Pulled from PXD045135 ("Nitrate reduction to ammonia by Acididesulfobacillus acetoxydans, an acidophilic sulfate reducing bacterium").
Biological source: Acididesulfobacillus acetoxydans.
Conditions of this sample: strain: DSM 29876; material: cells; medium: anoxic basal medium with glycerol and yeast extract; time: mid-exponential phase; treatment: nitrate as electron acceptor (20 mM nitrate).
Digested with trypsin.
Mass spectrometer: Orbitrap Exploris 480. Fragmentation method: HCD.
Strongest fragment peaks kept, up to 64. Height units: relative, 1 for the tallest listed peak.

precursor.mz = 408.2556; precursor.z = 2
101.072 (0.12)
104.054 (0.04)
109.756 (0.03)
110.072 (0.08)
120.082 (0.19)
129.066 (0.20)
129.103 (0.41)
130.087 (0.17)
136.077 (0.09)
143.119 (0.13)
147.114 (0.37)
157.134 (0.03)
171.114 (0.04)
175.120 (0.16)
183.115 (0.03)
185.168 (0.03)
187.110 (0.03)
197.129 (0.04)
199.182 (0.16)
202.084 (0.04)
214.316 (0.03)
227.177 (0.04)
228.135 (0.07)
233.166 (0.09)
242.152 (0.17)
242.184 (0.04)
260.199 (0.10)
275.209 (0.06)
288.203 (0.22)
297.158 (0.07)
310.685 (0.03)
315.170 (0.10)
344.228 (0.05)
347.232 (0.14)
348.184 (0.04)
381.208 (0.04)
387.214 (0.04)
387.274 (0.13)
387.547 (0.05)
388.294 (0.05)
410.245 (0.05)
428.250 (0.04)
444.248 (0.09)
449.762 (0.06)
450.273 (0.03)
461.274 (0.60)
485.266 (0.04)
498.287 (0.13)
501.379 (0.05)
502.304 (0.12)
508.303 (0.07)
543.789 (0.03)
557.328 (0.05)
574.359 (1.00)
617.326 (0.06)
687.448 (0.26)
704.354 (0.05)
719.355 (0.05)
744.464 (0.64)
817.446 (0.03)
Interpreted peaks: 574.359 -> y5; 744.464 -> y7; 461.274 -> y4; 129.103 -> y1-H2O; 147.114 -> y1; 687.448 -> y6; 129.066 -> b2; 242.152 -> b3; 130.087 -> y1-NH3; 199.182 -> LI-CO internal; 347.232 -> y3; 143.119 -> GL-CO internal; 101.072 -> a2; 315.170 -> INS internal; 260.199 -> y2; 444.248 -> y4-NH3; 297.158 -> INS-H2O internal; 228.135 -> IN internal; 557.328 -> y5-NH3; 344.228 -> y6^2+; 171.114 -> GL internal; 202.084 -> NS internal; 227.177 -> LI internal
Candidate: AGLINSLK
Certainty: confident
Alternatives: -
Modified residues: none
Formula: C36H66N10O11
Bonds covered: 7 of 7
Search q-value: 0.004
From protein: Malate dehydrogenase (Oxaloacetate-decarboxylating) (DEACI_2825, A0A8S0XCG2)
Position in protein: 169-176
Species: Acididesulfobacillus acetoxydans
Precursor neutral mass: 814.497 Da
Peptide ends: one end was not made by the enzyme
Order not shown by the fragments: none